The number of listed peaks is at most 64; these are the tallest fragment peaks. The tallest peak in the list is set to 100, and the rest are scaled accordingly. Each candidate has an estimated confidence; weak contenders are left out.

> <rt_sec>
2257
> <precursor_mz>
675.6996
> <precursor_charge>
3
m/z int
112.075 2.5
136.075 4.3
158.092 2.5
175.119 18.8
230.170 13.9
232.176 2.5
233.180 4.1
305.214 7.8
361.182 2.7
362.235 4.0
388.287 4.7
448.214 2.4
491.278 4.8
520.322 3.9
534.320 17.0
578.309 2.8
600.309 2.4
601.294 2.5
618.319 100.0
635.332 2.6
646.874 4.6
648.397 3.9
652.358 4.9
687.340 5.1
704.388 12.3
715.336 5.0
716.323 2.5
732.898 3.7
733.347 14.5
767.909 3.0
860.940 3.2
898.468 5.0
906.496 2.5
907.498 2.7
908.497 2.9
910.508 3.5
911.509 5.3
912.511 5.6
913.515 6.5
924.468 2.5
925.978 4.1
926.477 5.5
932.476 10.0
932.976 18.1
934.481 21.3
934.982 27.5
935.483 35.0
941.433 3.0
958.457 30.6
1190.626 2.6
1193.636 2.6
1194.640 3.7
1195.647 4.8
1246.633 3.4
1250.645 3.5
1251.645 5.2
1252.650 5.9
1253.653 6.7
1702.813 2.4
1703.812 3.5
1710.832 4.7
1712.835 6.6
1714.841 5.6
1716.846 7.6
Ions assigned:
m/z 175.119: y(1) +R
m/z 361.182: y(3) +GE
m/z 448.214: y(4) +S
m/z 618.319: y(6) +GL
m/z 733.347: y(7) +N(+0.98)
m/z 958.457: y(10) +PGA
m/z 767.909: y(13)^2+ +SGK(+304.21)
m/z 362.235: b(1) +(+304.21)-G
m/z 491.278: b(2) +E
m/z 578.309: b(3) +S
m/z 635.332: b(4) +G
m/z 534.320: b(5)^2+ +K(+304.21)
m/z 646.874: b(8)^2+ +PGA
m/z 704.388: b(9)^2+ +N(+0.98)
m/z 732.898: b(10)^2+ +G
m/z 158.092: y(1)-17
m/z 600.309: y(6)-18
m/z 601.294: y(6)-17
m/z 715.336: y(7)-18
m/z 716.323: y(7)-17
m/z 941.433: y(10)-17
m/z 305.214: tag ion
First choice: (+304.21)-GESGK(+304.21)PGAN(+0.98)GLSGER
Confidence: 99%
Error: -0.7 ppm
Taxon: Homo sapiens
Measured neutral mass: 2024.077 Da

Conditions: Biological source: Homo sapiens. Digestion enzyme: trypsin. Note that the data were acquired on Orbitrap Exploris 480 with HCD fragmentation.